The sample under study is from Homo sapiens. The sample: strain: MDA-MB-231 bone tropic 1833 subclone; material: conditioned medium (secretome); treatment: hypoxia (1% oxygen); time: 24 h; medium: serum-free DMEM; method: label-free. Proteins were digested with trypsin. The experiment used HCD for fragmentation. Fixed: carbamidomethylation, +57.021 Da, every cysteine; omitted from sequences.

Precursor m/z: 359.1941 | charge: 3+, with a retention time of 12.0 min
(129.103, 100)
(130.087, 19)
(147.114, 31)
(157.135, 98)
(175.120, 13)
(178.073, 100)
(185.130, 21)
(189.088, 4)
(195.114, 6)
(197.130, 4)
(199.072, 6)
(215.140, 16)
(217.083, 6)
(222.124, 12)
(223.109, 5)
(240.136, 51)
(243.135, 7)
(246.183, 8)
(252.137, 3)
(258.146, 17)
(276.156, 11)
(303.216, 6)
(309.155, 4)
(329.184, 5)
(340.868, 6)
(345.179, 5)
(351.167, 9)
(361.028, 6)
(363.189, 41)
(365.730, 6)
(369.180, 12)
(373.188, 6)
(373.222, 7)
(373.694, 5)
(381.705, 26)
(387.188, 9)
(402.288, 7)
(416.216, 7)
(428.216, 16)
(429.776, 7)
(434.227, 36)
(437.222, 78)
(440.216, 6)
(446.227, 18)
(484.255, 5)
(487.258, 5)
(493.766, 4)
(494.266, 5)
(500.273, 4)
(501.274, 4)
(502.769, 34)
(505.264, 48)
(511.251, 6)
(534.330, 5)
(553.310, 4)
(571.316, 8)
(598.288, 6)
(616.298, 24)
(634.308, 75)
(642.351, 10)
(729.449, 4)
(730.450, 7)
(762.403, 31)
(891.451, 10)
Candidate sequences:
1) ALEKEAASEK (0.99)
PTMs: none
Calculated monoisotopic mass: 1074.5557 Da
Mass error: +4.4 ppm
Annotated peaks: y1-H2O at 129.10, y1-NH3 at 130.09, y1 at 147.11, a2 at 157.14, b2 at 185.13, int(SE-CO) at 189.09, int(SE-H2O) at 199.07, int(LE-CO) at 215.14, int(SE) at 217.08, int(LE) at 243.14, y2-H2O at 258.15, y2 at 276.16, int(KEA) at 329.18, y3-H2O at 345.18, y3 at 363.19, int(EKE-H2O) at 369.18, y7(2+) at 381.71, int(EKE) at 387.19, y4-H2O at 416.22, y4 at 434.23, y8-H2O(2+) at 437.22, y8(2+) at 446.23, y5-H2O at 487.26, y9-H2O(2+) at 493.77, y9-H2O(2+)+i at 494.27, int(LEKE) at 500.27, y9(2+) at 502.77, y5 at 505.26, b5 at 571.32, y6-H2O at 616.30, y6 at 634.31, b6 at 642.35, y7 at 762.40, y8 at 891.45